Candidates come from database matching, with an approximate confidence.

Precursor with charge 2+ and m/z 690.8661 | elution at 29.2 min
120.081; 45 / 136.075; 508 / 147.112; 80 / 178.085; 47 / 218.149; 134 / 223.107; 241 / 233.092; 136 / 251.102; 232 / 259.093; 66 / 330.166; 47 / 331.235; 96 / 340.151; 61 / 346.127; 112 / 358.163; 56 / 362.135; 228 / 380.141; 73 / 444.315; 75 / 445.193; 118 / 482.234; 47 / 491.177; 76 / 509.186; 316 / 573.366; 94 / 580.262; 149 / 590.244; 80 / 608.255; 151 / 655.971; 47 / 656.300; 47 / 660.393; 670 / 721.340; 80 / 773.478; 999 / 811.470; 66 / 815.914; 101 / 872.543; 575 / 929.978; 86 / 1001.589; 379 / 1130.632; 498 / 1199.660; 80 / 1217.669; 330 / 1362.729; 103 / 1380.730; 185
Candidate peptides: {"YSEEVLSELLAK": "99%"}
Calculated mass: 1379.7184 Da | Mass error: -0.6 ppm | Intensity explained: 92% | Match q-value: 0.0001 | Order not shown by the fragments: none
Matched peaks: y(1) = 147.11, y(2) = 218.15, y(3) = 331.24, y(4) = 444.32, y(5) = 573.37, y(6) = 660.39, y(7) = 773.48, y(8) = 872.54, y(9) = 1001.59, y(10) = 1130.63, y(11) = 1217.67, b(2) = 251.10, b(3) = 380.14, b(4) = 509.19, b(5) = 608.26, b(6) = 721.34, y(11)-H2O = 1199.66, b(2)-H2O = 233.09, b(3)-H2O = 362.14, b(4)-H2O = 491.18, b(5)-H2O = 590.24, a(2) = 223.11, a(5) = 580.26, precursor = 1380.73, internal EE = 259.09, internal LSE = 330.17, internal EEV-H2O = 340.15, internal SEE = 346.13, internal EEV = 358.16, internal SEEV = 445.19, immonium Y = 136.08

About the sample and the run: Sample details: organism: Schwanniomyces etchellsii; strain: CECT 11406; material: yeast cells. Digestion: trypsin. Analysis was carried out on TripleTOF 6600+.